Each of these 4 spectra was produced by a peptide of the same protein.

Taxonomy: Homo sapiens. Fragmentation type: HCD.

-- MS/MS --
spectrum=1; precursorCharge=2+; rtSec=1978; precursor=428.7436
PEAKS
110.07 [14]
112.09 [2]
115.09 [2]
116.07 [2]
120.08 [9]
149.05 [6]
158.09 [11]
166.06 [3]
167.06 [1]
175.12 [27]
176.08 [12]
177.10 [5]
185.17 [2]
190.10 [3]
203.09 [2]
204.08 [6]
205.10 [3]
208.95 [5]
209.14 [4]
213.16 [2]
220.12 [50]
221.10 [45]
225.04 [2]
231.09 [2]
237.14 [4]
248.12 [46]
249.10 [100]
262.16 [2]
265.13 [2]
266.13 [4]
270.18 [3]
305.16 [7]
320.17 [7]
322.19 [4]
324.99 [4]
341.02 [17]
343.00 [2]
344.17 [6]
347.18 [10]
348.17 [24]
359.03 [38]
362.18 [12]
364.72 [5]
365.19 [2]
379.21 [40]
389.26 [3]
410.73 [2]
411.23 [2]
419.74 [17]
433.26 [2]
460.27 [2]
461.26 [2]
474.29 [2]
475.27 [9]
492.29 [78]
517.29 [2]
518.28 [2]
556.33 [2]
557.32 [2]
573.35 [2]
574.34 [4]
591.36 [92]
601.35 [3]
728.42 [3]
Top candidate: QHVLGFR
Chance of being right: 0.99
Explained peaks: y1 = 175.12, y2 = 322.19, y3 = 379.21, y4 = 492.29, y5 = 591.36, y6 = 728.42, y6++ = 364.72, b2 = 266.13, b3 = 365.19, y1-NH3 = 158.09, y2-NH3 = 305.16, y3-NH3 = 362.18, y4-H2O = 474.29, y4-NH3 = 475.27, y5-NH3 = 574.34, b2-H2O = 248.12, b2-NH3 = 249.10, b3-H2O = 347.18, b3-NH3 = 348.17, b4-H2O = 460.27, b4-NH3 = 461.26, b5-H2O = 517.29, b5-NH3 = 518.28, parent-H2O++ = 419.74, int. GF-CO = 177.10, int. VL-CO = 185.17, int. GF = 205.10, int. HV-CO = 209.14, int. VL = 213.16, int. HV = 237.14, int. VLG = 270.18, H immonium = 110.07, R-NH3 immonium = 112.09, F immonium = 120.08

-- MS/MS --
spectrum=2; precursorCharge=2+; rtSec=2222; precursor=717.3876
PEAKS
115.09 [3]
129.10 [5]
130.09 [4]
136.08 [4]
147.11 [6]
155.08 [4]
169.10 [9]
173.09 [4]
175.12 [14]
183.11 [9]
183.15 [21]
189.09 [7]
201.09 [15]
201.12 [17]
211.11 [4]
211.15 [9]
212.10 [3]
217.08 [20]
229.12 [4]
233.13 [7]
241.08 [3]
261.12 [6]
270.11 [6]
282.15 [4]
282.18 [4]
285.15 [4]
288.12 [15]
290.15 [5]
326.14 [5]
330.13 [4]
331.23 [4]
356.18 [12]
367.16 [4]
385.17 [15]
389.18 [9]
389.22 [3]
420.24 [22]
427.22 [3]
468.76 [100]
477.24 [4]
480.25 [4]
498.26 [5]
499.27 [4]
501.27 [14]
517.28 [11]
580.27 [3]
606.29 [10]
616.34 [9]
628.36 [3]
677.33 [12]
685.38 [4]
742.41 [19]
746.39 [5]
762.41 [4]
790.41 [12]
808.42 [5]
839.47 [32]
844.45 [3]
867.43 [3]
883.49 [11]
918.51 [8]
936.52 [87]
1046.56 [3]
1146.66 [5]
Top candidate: SEAPLPPGGPAEAIK
Chance of being right: 0.99
Explained peaks: y1 = 147.11, y3 = 331.23, y6 = 628.36, y8 = 742.41, y9 = 839.47, y9++ = 420.24, y10 = 936.52, y10++ = 468.76, y12 = 1146.66, b2 = 217.08, b3 = 288.12, b4 = 385.17, b5 = 498.26, y1-H2O = 129.10, y1-NH3 = 130.09, y10-H2O = 918.51, b3-H2O = 270.11, b4-H2O = 367.16, b5-H2O = 480.25, a2 = 189.09, int. PG = 155.08, int. AP = 169.10, int. EA-CO = 173.09, int. PL-CO = 183.15, int. EA = 201.09, int. PL = 211.15, int. PGG = 212.10, int. APL = 282.18, int. PPGGPA = 477.24

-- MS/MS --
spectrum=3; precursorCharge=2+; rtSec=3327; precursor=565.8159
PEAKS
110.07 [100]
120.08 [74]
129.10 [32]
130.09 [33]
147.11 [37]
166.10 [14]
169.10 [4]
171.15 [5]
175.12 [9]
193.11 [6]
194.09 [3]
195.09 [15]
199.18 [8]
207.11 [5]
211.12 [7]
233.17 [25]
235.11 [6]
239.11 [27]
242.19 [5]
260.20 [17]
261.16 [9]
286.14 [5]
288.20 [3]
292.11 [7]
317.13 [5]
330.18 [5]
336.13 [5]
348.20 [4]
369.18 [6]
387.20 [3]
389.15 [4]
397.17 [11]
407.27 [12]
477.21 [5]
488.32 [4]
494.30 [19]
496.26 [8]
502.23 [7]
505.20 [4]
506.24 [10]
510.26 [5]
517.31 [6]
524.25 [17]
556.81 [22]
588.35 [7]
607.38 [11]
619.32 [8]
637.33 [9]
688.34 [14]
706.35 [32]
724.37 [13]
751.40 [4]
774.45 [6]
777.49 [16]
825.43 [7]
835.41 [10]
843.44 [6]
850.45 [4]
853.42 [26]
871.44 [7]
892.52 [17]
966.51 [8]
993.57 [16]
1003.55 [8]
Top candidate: HTDGILSFLK
Chance of being right: 0.99
Explained peaks: y1 = 147.11, y2 = 260.20, y3 = 407.27, y4 = 494.30, y5 = 607.38, y7 = 777.49, y8 = 892.52, y9 = 993.57, b2 = 239.11, b5 = 524.25, b6 = 637.33, b7 = 724.37, y1-H2O = 129.10, y1-NH3 = 130.09, y2-H2O = 242.19, b3-H2O = 336.13, b5-H2O = 506.24, b6-H2O = 619.32, b7-H2O = 706.35, b8-H2O = 853.42, b9-H2O = 966.51, a2 = 211.12, a5 = 496.26, parent-H2O++ = 556.81, int. SF-CO = 207.11, int. FL-CO = 233.17, int. SF = 235.11, int. FL = 261.16, int. DGI = 286.14, int. LSF-H2O = 330.18, int. LSF = 348.20, H immonium = 110.07, F immonium = 120.08

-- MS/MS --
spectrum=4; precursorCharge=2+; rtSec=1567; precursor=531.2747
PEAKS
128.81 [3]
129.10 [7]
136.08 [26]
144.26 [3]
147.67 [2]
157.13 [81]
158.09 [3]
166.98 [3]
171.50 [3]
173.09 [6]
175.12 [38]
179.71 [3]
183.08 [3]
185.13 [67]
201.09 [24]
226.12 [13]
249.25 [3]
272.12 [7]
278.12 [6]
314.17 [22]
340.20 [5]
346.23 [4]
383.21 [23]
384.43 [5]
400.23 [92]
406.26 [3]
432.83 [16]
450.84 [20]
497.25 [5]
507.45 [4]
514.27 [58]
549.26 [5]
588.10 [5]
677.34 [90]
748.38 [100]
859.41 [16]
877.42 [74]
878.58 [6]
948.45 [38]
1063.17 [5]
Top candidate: LAEAYNPQR
Chance of being right: 0.99
Explained peaks: y1 = 175.12, y3 = 400.23, y4 = 514.27, y5 = 677.34, y6 = 748.38, y7 = 877.42, y8 = 948.45, b2 = 185.13, b3 = 314.17, y1-NH3 = 158.09, y3-NH3 = 383.21, y4-NH3 = 497.25, y7-H2O = 859.41, a2 = 157.13, int. AE-CO = 173.09, int. AE-H2O = 183.08, int. AE = 201.09, int. PQ = 226.12, int. AEA = 272.12, int. YN = 278.12, Y immonium = 136.08

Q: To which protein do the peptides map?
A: Archaemetzincin-1 (AMZ1, Q400G9).

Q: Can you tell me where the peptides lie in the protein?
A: LAEAYNPQR (44-52), HTDGILSFLK (156-165), QHVLGFR (304-310), SEAPLPPGGPAEAIK (391-405).

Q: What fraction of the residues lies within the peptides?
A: The covered part amounts to 41 of 498 residues (8%).